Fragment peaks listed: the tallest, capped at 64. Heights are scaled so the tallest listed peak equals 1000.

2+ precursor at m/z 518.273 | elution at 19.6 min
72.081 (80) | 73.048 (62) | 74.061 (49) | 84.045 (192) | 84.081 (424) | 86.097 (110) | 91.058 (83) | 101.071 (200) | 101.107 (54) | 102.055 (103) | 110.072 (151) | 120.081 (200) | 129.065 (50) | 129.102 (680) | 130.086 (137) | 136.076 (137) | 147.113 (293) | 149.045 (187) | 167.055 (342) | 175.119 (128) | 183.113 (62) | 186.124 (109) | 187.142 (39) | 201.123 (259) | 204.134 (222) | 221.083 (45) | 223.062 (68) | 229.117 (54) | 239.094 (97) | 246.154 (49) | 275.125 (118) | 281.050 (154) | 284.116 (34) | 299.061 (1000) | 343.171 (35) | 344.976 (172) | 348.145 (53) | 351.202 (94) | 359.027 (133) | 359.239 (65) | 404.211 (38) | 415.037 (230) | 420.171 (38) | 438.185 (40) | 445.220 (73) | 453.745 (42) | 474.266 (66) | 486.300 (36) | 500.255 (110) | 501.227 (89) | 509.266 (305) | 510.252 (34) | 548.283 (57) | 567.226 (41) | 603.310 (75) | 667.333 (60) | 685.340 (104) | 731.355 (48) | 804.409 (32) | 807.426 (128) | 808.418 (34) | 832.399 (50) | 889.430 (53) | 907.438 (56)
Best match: EVYRHFGK
Confidence in the match: almost certain
PTMs: none; Share of listed intensity explained: 50%; Bond coverage: 6 of 7; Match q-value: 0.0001; Organism: Homo sapiens; Observed mass: 1034.531 Da; Order taken from the database: Y3-R4
Identified fragments: 147.113 = y1 +K, 204.134 = y2 +G, 351.202 = y3 +F, 807.426 = y6 +YRH, 404.211 = y6++, 453.745 = y7++ +V, 229.117 = b2 +EV, 548.283 = b4 +YR, 685.340 = b5 +H, 343.171 = b5++, 832.399 = b6 +F, 889.430 = b7 +G, 445.220 = b7++, 129.102 = y1-H2O, 130.086 = y1-NH3, 186.124 = y2-H2O, 667.333 = b5-H2O, 102.055 = a1, 201.123 = a2, 804.409 = a6, 509.266 = precursor-H2O++, 72.081 = imm(V), 84.045 = imm(E-H2O), 84.081 = imm(K-NH3), 101.107 = imm(K), 110.072 = imm(H), 120.081 = imm(F), 136.076 = imm(Y)
Likely also present: HHYEQQQEDLAR (3+, m/z 518.57): 175.119 = y1, 246.154 = y2, 275.125 = b2, 359.239 = y3, 438.185 = b3, 474.266 = y4, 567.226 = b4, 603.310 = y5

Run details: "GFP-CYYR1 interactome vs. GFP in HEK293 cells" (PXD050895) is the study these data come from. Derived from Homo sapiens. Recorded for this sample: strain: HEK293; material: cell lysate; extract: GFP-Trap affinity pull-down. Cleaved with trypsin. Fragmentation was carried out by HCD, with Q Exactive HF-X as the instrument.